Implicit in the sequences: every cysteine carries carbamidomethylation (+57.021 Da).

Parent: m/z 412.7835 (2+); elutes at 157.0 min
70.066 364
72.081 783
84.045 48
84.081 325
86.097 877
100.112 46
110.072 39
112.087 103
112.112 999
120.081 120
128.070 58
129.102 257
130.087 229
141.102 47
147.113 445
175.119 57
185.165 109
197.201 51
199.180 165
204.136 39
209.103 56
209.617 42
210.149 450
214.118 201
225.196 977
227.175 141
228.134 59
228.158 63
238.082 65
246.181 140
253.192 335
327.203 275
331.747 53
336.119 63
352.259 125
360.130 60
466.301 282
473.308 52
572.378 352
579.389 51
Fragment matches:
ion	m/z
y1+ +K	147.113
y2+ +V	246.181
y4+ +NL	473.308
y5+ +V	572.378
b2+ +[Delta:H(2)C(2)]-LL	253.192
b3+ +V	352.259
b4+ +N	466.301
b5+ +L	579.389
y1-H2O+	129.102
y1-NH3+	130.087
a1+	112.112
a2+	225.196
VN internal	214.118
NL internal	228.134
LVN internal	327.203
immonium V	72.081
immonium K-NH3	84.081
immonium L/I	86.097
Hits: {"[Delta:H(2)C(2)]-LLVNLVK": "strong"}
Modified residues: an acetaldehyde adduct on the N-terminus
Theoretical neutral mass: 823.5531 Da
Precursor error: -0.8 ppm
Share of listed intensity explained: 75%
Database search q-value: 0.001
Residues whose order the peaks leave open: L1-L2

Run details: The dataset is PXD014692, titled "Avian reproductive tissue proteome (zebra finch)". The analysed material came from Taeniopygia guttata. Conditions of this sample: run type: fraction series; extract: RIPA buffer protein extract, SDS-PAGE in-gel tryptic digest. Enzyme used for proteolysis: trypsin. The instrument in this experiment was Q Exactive; ions were fragmented by HCD.